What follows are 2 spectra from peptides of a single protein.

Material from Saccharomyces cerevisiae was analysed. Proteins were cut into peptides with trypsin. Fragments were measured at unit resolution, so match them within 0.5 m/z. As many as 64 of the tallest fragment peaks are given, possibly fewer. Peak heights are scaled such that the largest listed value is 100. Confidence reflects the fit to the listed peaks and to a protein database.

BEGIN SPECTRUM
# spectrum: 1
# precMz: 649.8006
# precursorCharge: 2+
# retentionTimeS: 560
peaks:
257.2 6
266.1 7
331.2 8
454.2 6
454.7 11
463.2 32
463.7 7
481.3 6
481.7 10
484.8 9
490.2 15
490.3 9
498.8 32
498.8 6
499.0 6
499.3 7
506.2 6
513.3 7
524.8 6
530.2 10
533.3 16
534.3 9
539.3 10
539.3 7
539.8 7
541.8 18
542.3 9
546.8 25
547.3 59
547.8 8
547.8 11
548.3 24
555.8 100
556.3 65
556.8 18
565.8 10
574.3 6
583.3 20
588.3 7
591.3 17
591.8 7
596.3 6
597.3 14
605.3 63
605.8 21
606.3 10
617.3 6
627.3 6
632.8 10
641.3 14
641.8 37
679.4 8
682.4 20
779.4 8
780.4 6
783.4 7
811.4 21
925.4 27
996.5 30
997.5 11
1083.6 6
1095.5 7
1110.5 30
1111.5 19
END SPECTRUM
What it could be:
- NTDTHLENANVA [99%]
Peak labels: 555.8 -> b10(2+); 605.3 -> b11(2+); 463.2 -> b8(2+); 498.8 -> b9(2+); 996.5 -> b9; 1110.5 -> b10; 925.4 -> b8; 811.4 -> b7; 682.4 -> b6; 1111.5 -> b10+i; 997.5 -> b9+i; 542.3 -> y10(2+); 484.8 -> y9(2+); 331.2 -> b3; 783.4 -> a7; 617.3 -> y6; 1083.6 -> y10

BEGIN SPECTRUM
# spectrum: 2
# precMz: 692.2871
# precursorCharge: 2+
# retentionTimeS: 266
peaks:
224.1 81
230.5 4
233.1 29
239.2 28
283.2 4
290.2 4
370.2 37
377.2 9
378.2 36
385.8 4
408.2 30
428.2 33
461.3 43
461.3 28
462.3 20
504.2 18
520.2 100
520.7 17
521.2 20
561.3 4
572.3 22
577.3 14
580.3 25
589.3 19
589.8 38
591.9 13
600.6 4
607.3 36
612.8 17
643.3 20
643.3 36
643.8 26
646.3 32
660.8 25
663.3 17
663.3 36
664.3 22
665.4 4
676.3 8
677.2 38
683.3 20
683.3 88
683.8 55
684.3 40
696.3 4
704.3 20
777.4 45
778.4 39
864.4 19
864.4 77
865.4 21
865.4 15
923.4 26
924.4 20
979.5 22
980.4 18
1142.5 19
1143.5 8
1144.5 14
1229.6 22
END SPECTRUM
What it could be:
- PGSYDSNSDSAQR [90%]
Peak labels: 520.2 -> b5; 683.3 -> precursor-H2O(2+); 224.1 -> b3-H2O; 864.4 -> y8; 777.4 -> y7; 461.3 -> y4; 607.3 -> b6; 663.3 -> y6; 646.3 -> y6-NH3; 923.4 -> b9; 643.8 -> y12(2+); 979.5 -> y9; 1229.6 -> y11; 865.4 -> y8+i; 704.3 -> b7-NH3; 589.3 -> b6-H2O; 1142.5 -> y10; 377.2 -> a4; 1143.5 -> y10+i

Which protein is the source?
Protein HBT1 (HBT1, Q07653).

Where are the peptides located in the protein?
PGSYDSNSDSAQR (26-38), NTDTHLENANVA (777-788).

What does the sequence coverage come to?
The sequence coverage is 25 of 1046 residues, equal to 2%.